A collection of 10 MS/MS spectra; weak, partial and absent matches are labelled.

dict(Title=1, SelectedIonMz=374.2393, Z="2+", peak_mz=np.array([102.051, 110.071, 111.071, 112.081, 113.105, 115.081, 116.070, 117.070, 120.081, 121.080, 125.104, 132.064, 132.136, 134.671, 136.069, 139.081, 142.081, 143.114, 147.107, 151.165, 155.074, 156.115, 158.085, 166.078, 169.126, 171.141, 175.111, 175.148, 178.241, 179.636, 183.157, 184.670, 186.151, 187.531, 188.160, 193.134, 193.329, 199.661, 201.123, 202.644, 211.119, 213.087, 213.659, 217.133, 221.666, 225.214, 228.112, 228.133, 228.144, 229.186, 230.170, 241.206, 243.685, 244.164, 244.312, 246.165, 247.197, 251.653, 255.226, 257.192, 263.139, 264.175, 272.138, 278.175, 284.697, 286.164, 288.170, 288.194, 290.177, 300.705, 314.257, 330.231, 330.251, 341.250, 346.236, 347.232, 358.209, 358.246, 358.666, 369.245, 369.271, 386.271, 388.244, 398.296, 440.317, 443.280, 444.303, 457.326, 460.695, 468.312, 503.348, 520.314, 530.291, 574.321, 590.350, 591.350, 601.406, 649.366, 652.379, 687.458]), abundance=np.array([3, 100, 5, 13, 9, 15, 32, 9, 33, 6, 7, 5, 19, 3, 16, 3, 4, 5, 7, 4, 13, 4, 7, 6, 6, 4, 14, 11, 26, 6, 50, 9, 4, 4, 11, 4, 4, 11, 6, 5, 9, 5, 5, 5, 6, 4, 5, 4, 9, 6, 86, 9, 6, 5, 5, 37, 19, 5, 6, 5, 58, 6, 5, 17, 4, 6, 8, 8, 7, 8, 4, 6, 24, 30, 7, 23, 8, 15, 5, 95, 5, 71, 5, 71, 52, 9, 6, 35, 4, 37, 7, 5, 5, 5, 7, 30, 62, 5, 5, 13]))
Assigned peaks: none
Proposed sequence: none found

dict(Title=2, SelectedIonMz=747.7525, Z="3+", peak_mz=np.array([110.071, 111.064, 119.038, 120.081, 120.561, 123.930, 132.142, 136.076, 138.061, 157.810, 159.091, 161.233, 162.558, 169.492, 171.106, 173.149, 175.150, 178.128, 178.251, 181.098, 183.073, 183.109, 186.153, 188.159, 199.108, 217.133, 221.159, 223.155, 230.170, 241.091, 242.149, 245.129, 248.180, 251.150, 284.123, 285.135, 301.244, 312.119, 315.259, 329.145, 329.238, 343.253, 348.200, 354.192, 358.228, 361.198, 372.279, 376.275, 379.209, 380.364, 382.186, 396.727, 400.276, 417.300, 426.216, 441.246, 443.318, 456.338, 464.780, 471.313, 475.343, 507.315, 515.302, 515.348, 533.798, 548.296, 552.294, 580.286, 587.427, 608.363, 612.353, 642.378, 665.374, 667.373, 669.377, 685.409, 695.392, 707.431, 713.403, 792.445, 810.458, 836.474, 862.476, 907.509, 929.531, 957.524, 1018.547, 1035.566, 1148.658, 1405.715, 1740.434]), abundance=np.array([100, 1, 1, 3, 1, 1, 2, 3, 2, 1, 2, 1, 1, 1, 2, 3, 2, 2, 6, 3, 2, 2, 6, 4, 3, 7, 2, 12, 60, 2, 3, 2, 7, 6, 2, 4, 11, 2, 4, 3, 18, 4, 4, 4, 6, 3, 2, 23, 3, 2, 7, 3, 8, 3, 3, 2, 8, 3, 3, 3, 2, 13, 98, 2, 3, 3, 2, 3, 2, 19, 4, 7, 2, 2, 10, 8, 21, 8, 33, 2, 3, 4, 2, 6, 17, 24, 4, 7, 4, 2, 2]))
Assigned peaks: none
Proposed sequence: none found

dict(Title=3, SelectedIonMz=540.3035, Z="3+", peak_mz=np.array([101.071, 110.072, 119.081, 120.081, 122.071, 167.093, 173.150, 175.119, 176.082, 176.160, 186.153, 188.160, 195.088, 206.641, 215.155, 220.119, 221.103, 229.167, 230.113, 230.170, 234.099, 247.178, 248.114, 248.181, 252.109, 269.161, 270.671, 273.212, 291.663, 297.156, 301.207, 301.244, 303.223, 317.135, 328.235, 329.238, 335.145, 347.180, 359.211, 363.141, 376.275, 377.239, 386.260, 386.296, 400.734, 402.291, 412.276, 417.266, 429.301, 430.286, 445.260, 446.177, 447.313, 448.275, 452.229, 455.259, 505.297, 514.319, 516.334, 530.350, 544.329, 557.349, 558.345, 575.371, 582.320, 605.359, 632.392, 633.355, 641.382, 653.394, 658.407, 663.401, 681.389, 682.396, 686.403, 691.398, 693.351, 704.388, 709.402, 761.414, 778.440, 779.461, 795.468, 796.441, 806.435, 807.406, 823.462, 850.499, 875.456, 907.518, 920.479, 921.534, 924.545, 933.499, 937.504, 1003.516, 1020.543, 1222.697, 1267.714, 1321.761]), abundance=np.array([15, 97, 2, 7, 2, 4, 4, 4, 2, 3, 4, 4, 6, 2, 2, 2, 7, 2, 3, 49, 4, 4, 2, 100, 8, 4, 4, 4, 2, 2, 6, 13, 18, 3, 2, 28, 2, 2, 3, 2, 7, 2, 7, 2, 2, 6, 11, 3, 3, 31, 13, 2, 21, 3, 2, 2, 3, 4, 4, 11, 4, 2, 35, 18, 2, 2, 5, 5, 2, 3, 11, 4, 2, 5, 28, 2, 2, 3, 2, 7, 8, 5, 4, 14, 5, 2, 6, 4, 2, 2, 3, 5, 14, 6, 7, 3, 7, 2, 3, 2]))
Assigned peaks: none
Proposed sequence: unidentified

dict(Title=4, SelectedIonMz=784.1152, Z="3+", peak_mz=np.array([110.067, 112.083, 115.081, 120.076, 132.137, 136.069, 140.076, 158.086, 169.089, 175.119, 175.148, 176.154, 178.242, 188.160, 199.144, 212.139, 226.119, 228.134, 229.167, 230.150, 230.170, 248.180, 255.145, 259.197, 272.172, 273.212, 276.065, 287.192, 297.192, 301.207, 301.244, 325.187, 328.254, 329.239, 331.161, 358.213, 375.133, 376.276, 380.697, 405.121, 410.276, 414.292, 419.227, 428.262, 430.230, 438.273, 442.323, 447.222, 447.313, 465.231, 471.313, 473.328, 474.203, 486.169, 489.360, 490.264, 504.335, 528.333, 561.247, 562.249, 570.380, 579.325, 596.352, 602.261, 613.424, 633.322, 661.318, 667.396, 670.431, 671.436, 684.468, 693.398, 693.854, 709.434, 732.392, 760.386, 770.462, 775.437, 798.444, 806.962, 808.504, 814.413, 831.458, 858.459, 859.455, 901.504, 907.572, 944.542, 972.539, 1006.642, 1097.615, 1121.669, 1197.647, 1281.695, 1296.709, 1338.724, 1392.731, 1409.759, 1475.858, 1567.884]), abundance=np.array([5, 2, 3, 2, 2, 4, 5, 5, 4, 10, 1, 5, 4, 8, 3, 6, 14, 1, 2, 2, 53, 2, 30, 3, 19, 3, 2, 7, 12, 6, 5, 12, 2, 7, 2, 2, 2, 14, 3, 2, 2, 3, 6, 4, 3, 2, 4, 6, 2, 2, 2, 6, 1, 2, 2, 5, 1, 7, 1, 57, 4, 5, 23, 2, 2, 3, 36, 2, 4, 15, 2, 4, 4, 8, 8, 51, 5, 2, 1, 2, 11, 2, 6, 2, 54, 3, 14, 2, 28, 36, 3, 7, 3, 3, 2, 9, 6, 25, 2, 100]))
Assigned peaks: none
Proposed sequence: none found

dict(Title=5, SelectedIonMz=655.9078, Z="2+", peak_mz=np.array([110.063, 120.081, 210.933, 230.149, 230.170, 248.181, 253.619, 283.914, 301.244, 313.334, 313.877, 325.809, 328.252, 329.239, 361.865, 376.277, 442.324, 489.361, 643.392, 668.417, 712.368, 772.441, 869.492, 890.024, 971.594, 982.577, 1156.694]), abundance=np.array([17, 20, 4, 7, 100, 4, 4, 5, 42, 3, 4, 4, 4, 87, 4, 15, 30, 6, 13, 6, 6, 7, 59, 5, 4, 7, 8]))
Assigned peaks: none
Proposed sequence: unassigned

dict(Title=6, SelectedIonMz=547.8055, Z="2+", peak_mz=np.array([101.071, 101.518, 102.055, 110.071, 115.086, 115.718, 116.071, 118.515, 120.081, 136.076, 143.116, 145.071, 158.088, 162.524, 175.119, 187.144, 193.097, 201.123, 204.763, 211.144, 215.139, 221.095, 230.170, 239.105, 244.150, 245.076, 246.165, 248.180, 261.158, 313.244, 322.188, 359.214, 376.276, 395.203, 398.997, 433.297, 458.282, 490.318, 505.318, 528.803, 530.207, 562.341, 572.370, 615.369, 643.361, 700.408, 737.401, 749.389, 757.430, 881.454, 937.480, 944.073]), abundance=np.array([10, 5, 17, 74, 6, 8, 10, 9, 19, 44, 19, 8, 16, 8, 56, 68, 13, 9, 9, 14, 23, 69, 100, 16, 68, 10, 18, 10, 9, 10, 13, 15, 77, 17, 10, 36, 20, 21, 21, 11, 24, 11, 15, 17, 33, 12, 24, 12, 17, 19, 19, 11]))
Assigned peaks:
  102.055 immonium E
  136.076 immonium Y
  175.119 y1
  230.170 tag ion
  359.214 b1
  395.203 y3
  458.282 b2
  700.408 b4
  757.430 b5
Proposed sequence: [+229.1629]-EVIEGYR
Match probability: 50%
Lower-ranked matches: n/a

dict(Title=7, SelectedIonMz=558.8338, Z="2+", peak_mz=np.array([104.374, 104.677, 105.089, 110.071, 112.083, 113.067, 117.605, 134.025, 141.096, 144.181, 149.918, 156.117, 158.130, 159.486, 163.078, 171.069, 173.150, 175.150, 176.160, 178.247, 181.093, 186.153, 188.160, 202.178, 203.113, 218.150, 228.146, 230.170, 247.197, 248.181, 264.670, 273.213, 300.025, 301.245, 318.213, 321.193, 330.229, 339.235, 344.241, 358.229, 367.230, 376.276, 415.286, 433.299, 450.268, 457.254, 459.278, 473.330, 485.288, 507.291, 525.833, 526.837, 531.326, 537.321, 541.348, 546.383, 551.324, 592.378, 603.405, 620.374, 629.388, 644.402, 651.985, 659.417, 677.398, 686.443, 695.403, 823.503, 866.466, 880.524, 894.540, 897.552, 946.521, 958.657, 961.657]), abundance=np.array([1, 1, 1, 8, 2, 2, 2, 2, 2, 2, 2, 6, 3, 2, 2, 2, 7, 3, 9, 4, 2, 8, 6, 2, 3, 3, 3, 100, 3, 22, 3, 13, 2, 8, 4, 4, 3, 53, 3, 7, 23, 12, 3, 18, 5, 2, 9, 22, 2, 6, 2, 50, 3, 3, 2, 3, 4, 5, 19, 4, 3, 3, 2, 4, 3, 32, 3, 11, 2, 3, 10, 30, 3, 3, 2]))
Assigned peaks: none
Proposed sequence: unassigned

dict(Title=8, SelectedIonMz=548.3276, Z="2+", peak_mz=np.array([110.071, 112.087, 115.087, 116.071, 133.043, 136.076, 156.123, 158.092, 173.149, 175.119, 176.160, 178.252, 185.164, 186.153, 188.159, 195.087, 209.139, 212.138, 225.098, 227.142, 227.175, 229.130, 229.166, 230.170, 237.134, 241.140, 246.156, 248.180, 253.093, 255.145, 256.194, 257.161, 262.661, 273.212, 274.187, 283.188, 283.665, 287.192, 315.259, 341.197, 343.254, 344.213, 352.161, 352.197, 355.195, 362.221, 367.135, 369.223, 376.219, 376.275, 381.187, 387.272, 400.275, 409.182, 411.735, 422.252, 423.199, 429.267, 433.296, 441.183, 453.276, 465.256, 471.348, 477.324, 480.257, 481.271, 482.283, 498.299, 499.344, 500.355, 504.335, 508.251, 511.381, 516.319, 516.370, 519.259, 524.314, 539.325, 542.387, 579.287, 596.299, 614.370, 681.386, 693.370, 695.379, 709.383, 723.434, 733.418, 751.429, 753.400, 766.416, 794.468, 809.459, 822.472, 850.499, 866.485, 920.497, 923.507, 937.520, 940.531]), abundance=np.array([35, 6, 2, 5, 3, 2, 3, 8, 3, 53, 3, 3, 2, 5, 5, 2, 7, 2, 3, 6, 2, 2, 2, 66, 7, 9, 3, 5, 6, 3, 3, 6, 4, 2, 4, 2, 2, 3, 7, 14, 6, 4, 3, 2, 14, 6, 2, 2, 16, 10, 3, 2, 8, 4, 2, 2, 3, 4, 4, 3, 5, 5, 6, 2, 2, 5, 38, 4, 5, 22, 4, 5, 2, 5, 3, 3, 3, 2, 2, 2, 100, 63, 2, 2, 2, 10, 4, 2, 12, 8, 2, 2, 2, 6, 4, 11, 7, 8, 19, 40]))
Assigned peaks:
  110.071 immonium H
  112.087 immonium R-NH3
  158.092 y1-NH3
  175.119 y1
  230.170 tag ion
  257.161 y2-NH3
  274.187 y2
  287.192 b1
  344.213 b2
  355.195 b5^2
  387.272 y3
  411.735 b6^2
  423.199 GHDI internal
  453.276 a3
  481.271 b3
  500.355 y4
  539.325 p-H2O^2
  596.299 b4
  681.386 a5
  709.383 b5
  794.468 a6
  809.459 y7
  822.472 b6
Proposed sequence: [+229.1629]-GGHDILVR
Match probability: 85%
Lower-ranked matches: n/a
PTMs: a TMT 6/10/11-plex tag on the N-terminus
Protein: Coatomer subunit gamma-1 (COPG1, Q9Y678)
Stretches of unproven order: none

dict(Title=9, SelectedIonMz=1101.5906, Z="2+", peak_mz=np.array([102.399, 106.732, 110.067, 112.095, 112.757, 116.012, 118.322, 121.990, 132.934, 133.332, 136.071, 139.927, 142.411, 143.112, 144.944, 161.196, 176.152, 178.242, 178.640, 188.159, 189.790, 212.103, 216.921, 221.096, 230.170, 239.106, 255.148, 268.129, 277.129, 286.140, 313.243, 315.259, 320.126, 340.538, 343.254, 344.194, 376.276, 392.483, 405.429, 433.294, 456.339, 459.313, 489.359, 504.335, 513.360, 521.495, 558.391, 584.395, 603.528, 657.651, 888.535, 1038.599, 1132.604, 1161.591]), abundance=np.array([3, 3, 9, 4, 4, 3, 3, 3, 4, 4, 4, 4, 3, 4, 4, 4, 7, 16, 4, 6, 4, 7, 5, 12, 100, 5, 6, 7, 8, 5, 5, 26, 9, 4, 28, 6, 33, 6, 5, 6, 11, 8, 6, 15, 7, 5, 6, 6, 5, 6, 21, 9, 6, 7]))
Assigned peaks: none
Proposed sequence: unassigned

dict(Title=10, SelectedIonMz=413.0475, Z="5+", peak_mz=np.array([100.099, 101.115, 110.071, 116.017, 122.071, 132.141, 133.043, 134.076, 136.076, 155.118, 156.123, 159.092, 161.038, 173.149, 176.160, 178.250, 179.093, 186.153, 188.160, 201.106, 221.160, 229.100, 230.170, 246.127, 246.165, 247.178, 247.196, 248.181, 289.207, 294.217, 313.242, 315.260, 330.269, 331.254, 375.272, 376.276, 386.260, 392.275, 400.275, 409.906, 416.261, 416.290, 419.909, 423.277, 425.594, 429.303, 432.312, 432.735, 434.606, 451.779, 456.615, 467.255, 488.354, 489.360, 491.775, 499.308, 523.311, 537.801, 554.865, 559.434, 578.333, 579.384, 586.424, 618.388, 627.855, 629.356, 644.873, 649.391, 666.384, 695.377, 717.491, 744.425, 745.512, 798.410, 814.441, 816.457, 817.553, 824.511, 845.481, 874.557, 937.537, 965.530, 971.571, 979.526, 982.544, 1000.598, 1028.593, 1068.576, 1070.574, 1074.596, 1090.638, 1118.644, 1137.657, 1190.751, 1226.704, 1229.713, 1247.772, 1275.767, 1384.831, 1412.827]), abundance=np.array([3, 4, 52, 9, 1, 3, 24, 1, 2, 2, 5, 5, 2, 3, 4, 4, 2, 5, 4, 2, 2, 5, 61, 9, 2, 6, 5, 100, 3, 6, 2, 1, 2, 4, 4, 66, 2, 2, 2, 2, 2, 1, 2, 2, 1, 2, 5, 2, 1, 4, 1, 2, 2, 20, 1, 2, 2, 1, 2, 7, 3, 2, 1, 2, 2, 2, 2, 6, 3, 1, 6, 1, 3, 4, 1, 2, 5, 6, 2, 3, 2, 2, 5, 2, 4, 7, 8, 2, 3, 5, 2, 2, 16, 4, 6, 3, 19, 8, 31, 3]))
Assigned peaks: none
Proposed sequence: no confident match

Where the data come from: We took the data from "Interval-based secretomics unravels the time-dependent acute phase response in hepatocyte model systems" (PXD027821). Species: Homo sapiens. Digestion protease: trypsin. The instrument in this experiment was Q Exactive.